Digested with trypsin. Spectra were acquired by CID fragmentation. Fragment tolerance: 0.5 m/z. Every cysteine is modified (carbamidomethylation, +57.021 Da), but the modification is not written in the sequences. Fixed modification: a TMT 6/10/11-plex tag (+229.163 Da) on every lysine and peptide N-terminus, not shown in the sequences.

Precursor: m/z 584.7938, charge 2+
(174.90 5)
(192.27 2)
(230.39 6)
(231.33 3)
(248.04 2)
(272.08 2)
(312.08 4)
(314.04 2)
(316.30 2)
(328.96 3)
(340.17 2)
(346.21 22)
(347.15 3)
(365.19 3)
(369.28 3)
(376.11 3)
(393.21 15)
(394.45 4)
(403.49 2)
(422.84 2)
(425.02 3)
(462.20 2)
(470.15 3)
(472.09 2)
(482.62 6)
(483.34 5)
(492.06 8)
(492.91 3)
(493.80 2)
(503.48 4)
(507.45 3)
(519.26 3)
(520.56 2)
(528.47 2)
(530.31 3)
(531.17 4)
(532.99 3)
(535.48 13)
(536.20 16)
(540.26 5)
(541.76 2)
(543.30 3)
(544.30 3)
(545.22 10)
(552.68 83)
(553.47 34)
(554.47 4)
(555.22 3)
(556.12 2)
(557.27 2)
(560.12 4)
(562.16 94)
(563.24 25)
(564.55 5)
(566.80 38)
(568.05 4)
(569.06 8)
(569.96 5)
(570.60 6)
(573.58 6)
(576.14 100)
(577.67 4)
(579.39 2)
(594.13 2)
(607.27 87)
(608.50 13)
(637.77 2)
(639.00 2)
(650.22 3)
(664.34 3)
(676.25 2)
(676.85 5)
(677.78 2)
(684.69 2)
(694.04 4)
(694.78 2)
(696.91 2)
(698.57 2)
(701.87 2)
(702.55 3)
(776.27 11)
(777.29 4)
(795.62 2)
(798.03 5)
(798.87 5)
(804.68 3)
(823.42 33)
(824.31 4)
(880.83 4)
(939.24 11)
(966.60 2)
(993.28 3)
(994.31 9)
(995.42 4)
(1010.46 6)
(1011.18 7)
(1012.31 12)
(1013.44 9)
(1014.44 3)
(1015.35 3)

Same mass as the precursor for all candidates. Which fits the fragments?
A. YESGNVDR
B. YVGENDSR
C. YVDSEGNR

YVDSEGNR, labeled C. Matched b and y ions: 6 for A, 6 for B and 12 for C.

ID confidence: 99%
Assigned peaks: p-H2O²⁺ (576.14), y5 (562.16), b3 (607.27), b5 (823.42), y5+i (563.24), y3 (346.21), b1 (393.21), y7 (776.27), y5-NH3 (545.22), b7 (994.31), b2 (492.06), b7+i (995.42), y7+i (777.29), b5+i (824.31), a1 (365.19), b2+i (492.91), b4-H2O (676.25)